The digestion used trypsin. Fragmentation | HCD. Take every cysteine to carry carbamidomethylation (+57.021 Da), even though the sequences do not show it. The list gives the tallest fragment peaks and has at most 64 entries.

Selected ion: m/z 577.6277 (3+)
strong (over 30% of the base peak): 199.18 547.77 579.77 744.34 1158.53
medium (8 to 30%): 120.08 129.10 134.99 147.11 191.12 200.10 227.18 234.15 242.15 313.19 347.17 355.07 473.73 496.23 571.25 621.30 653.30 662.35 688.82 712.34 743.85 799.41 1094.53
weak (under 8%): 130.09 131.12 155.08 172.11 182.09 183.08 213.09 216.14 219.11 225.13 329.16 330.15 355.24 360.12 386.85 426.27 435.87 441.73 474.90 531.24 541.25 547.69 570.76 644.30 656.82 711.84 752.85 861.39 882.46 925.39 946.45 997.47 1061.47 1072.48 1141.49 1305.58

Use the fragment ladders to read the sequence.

The uncharged mass of the precursor at m/z 577.6277 (3+) is 1729.861 Da.

y ladder from the C-terminus, baseline water + proton = 19.018:
y1 147.11: +128.09 = K
y2 234.15: +87.04 = S
y? 662.35: +428.20 = a stretch of undetermined residues
y? 799.41: +137.06 = H
y? 946.45: +147.04 = M(+15.99)
y? 1061.47: +115.02 = D
y? 1158.53: +97.06 = P
MH+ exceeds the last y ion by 572.34, corresponding to a stretch of undetermined residues

b series read N-terminus first; origin at a proton (1.007):
b2 227.18: +226.17 = perhaps L/I + L/I
b3 355.24: +128.06 = Q
b4 426.27: +71.03 = A

Across the two ladders, b 426.27 to the complement of y 1158.53: 147.08 = F

So far the sequence reads <226.17>QAFPDM(ox)H<428.20>SK, with masses in place of the unread parts.

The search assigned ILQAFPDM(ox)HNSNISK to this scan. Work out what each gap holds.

IL weighs 226.168, for the gap of 226.17.
NSNI weighs 428.202, for the gap of 428.20.
Whole peptide: calculated 1729.846 Da, measured 1729.861.

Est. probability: 99%
Identified fragments: 120.08 (Imm-F); 129.10 (y1-H2O); 130.09 (y1-NH3); 147.11 (y1); 172.11 (internal QA-CO); 191.12 (internal AF-CO); 199.18 (a2); 200.10 (internal QA); 213.09 (internal PD); 216.14 (y2-H2O); 219.11 (internal AF); 227.18 (b2); 234.15 (y2); 242.15 (internal LQ); 313.19 (internal LQA); 347.17 (internal QAF); 355.24 (b3); 360.12 (internal PDM(ox)); 426.27 (b4); 441.73 (y8-CH4SO++); 473.73 (y8++); 531.24 (y9++); 547.77 (y10-CH4SO++); 570.76 (y10-H2O++); 571.25 (y10-NH3++); 579.77 (y10++); 621.30 (y11-CH4SO++); 644.30 (y11-H2O++); 653.30 (y11++); 656.82 (y12-CH4SO++); 662.35 (y6); 688.82 (y12++); 743.85 (y13-H2O++); 744.34 (y13-NH3++); 752.85 (y13++); 799.41 (y7); 946.45 (y8); 997.47 (y9-CH4SO); 1061.47 (y9); 1094.53 (y10-CH4SO); 1158.53 (y10)